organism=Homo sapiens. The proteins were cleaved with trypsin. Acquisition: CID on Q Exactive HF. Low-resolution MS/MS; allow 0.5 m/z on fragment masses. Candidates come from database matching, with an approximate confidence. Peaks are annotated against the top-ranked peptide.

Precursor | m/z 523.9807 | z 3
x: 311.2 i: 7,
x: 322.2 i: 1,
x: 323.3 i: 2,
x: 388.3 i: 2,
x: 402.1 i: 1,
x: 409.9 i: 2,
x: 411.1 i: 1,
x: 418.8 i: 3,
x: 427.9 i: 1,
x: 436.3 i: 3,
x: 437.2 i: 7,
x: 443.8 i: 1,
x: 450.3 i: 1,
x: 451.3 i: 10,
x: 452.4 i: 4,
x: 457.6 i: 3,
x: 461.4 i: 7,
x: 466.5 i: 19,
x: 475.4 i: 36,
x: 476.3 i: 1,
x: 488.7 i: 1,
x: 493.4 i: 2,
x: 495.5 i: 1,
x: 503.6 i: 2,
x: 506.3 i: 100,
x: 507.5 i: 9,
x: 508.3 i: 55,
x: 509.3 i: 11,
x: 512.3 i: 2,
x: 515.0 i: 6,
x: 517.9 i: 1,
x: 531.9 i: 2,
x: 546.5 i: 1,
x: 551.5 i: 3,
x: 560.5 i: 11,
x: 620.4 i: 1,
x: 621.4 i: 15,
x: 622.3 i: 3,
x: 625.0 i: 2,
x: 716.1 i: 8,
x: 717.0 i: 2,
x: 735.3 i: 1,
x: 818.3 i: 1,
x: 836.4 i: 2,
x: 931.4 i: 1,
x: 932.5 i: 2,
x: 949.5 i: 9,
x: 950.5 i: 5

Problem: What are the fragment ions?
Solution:
451.3 → y1
508.3 → y2
621.4 → y3
311.2 → y3^2
836.4 → b7
949.5 → b8
475.4 → b8^2
531.9 → b9^2
560.5 → b10^2
466.5 → b8-H2O^2
452.4 → y1 isotope
509.3 → y2 isotope
622.3 → y3 isotope
950.5 → b8 isotope

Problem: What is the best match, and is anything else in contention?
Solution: QQHVIETLIGK[+304.2071]
Confidence: very high
Competing matches: none

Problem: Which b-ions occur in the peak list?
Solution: b7, b8, b9 and b10.